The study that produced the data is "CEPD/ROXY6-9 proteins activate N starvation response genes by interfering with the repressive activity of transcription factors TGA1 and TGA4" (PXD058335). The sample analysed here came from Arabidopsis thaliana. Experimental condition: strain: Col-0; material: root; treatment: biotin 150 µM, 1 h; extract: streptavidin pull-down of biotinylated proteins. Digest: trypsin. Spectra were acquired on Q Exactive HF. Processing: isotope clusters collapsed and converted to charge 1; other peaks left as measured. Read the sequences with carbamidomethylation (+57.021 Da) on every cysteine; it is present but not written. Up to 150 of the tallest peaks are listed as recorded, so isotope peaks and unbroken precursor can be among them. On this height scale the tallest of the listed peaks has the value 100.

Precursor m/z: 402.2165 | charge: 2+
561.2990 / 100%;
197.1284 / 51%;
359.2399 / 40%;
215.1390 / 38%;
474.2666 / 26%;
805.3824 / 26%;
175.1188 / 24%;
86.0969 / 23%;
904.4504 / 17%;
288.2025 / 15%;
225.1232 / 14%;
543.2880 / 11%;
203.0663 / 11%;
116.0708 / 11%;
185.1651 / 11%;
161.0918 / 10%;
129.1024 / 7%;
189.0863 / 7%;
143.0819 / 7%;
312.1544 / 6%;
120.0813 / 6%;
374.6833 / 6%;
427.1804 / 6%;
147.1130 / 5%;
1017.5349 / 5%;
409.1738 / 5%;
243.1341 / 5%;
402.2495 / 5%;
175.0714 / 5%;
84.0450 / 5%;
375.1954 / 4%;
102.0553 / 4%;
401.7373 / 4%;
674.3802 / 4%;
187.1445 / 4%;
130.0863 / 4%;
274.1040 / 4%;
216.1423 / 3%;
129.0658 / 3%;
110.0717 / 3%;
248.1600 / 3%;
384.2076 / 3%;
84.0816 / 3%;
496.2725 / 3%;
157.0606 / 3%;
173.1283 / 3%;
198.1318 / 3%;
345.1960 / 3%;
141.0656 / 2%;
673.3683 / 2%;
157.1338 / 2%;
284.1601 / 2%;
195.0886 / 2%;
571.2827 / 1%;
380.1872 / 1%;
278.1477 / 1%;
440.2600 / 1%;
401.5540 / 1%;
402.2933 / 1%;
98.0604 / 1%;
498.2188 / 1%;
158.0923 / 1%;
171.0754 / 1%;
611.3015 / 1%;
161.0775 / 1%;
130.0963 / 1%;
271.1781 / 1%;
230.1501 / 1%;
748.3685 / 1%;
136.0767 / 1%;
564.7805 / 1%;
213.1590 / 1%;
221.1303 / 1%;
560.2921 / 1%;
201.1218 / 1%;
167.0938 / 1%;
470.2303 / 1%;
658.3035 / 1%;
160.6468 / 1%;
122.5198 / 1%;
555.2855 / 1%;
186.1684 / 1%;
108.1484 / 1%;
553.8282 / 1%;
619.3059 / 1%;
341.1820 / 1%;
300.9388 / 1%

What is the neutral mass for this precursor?
Evaluating 2 × (m/z − 1.00728) gives 802.418 Da.

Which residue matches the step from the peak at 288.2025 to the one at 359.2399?
Gap: 71.0374 | Match: alanine (A) | Residue mass: 71.0371

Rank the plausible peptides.
ELSDAIR - very strong, 99%

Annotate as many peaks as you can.
561.2990: y5, 359.2399: y3, 215.1390: a2, 474.2666: y4, 175.1188: y1, 86.0969: imm(L/I), 288.2025: y2, 225.1232: b2-H2O, 543.2880: y5-H2O, 203.0663: int SD, 312.1544: b3-H2O, 427.1804: b4-H2O, 243.1341: b2, 175.0714: int SD-CO, 84.0450: imm(E-H2O), 102.0553: a1, 674.3802: y6, 274.1040: int SDA, 216.1423: a2 iso1, 173.1283: int LS-CO, 498.2188: b5-H2O, 158.0923: y1-NH3, 611.3015: b6-H2O, 271.1781: y2-NH3, 201.1218: int LS

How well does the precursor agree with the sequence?
Calc. m/z 402.2165, error 0.0 ppm.

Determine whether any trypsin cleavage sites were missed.
No, none.

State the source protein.
Calmodulin calcium-dependent NAD kinase (NADKC, Q0WUY1), residues 519 to 525; number of other genes with the same peptide: 7.